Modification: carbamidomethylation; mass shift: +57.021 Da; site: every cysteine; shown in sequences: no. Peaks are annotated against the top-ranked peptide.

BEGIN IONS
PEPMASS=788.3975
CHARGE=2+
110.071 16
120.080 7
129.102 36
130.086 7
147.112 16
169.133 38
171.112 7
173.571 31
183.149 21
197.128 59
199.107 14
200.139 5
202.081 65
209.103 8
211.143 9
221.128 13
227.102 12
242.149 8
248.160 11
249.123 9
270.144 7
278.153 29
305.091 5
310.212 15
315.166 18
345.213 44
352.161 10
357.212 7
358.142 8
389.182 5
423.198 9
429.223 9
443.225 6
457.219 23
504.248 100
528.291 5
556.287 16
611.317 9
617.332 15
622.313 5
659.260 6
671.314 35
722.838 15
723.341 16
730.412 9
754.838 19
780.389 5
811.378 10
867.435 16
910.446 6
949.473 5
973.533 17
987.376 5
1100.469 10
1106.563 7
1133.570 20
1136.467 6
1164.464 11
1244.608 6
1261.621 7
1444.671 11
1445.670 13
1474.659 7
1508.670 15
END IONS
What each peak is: 147.112 -> y_1 +K; 278.153 -> y_2 +M; 504.248 -> y_4 +PE; 617.332 -> y_5 +L; 730.412 -> y_6 +L; 973.533 -> y_9 +GSV; 1133.570 -> y_10 +C; 1261.621 -> y_11 +Q; 202.081 -> b_2 +SN; 315.166 -> b_3 +I; 443.225 -> b_4 +Q; 129.102 -> y_1-H2O; 130.086 -> y_1-NH3; 389.182 -> y_3-H2O; 1244.608 -> y_11-NH3; 622.313 -> y_11-H2O^2; 305.091 -> internal-CGS; 357.212 -> internal-GSVL; 358.142 -> internal-PEM
Possible identities: {"SNIQCGSVLLPEMK": 0.99}
Modifications: only the fixed ones
Elemental formula: C66H114N18O22S2
Bond coverage: 9 of 13
Measured neutral mass: 1574.780 Da

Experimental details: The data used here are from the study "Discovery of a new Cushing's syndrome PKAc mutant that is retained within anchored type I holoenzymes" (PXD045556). Organisms in this study: Escherichia coli and Homo sapiens. The sample: material: purified recombinant PKA catalytic subunit; genotype: PKAc W196G; method: nano-LC C18, Orbitrap Fusion, HCD DDA.